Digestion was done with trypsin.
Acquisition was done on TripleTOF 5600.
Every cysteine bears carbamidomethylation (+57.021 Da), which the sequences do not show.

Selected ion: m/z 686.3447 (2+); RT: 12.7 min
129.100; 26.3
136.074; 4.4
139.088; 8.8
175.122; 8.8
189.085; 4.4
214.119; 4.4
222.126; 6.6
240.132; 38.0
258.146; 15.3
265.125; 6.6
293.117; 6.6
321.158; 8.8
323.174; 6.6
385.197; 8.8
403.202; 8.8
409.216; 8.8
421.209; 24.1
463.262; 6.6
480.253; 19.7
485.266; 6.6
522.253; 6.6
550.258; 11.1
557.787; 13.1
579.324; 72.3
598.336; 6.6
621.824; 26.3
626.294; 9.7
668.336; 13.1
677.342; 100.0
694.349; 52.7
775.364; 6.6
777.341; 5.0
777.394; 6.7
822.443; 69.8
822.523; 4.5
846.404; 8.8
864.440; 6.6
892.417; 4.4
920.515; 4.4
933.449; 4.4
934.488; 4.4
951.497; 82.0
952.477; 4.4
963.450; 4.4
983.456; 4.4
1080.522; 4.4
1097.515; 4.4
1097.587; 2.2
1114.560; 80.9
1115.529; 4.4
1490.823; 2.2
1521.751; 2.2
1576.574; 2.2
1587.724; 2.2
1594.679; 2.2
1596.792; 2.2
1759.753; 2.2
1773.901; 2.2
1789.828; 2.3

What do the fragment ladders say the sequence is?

The neutral mass is 1370.675 Da for the 2+ precursor at m/z 686.3447.

From a start of water plus a proton (19.018), the y ions read from the C-terminal end:
y1 175.122: +156.104 = R
y3 409.216: +234.094 = possibly A + Y, or F + S, or H + P
y4 480.253: +71.037 = A
y5 579.324: +99.071 = V
y6 694.349: +115.025 = D
y7 822.443: +128.094 = K
y8 951.497: +129.054 = E
y9 1114.560: +163.063 = Y
From the final y ion to the full peptide (MH+): 257.12 = possibly A + W, or E + K

For the b series, read from the N-terminus and start from a proton (1.007):
b2 258.146: +257.139 = possibly E + K, or R + T
b3 421.209: +163.063 = Y
b4 550.258: +129.049 = E

Reading, N- to C-terminus: (257.139 Da)YEKDVA(234.094 Da)R (unresolved stretches are given as masses).

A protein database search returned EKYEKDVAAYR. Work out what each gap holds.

257.139: EK, 257.138 by calculation
234.094: AY, 234.100 by calculation
Total: 1370.683 Da calculated, 1370.675 Da from the precursor.

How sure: confident, 99%
Fragment annotation: p-H2O++ (677.342), y8+ (951.497), y9+ (1114.560), y5+ (579.324), y7+ (822.443), y6+ (694.349), b2-H2O+ (240.132), y10++ (621.824), b3+ (421.209), y4+ (480.253), b2+ (258.146), y9++ (557.787), b4+ (550.258), y1+ (175.122), y2-NH3+ (321.158), b3-H2O+ (403.202), y3+ (409.216), a4+ (522.253), b6-H2O+ (775.364), Imm-Y (136.074), y9-NH3+ (1097.515)